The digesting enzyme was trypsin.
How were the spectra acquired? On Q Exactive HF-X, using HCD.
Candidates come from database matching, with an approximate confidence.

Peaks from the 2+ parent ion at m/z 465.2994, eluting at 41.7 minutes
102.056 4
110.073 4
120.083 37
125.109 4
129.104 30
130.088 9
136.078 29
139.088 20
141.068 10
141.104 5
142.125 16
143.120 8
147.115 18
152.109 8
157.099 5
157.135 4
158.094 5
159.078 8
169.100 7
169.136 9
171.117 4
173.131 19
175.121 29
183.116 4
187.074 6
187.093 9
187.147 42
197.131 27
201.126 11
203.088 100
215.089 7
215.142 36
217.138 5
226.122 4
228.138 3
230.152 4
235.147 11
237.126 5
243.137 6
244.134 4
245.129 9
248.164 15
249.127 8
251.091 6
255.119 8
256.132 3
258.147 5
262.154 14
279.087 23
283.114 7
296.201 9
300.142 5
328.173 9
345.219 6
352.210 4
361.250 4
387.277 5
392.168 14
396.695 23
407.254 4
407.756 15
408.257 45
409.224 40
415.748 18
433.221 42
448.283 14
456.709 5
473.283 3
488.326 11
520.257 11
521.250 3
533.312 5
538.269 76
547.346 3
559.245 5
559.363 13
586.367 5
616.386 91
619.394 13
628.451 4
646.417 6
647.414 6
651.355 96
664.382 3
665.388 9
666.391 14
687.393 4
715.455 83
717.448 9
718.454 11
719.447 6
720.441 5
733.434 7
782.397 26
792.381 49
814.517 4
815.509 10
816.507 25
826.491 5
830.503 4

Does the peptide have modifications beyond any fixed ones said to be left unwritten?
The answer is no.

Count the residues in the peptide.
Length: 9 residues.

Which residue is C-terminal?
Arginine, symbol R.

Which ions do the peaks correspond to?
175.12 [y1], 387.28 [y3], 488.33 [y4], 559.36 [y5], 616.39 [y6], 715.46 [y7], 816.51 [y8], 215.14 [b2], 158.09 [y1-17], 197.13 [b2-18], 296.20 [b3-18], 187.15 [a2], 228.14 [int(VGA)], 258.15 [int(TVG)]

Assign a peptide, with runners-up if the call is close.
* LTVGATIVR, probability 99%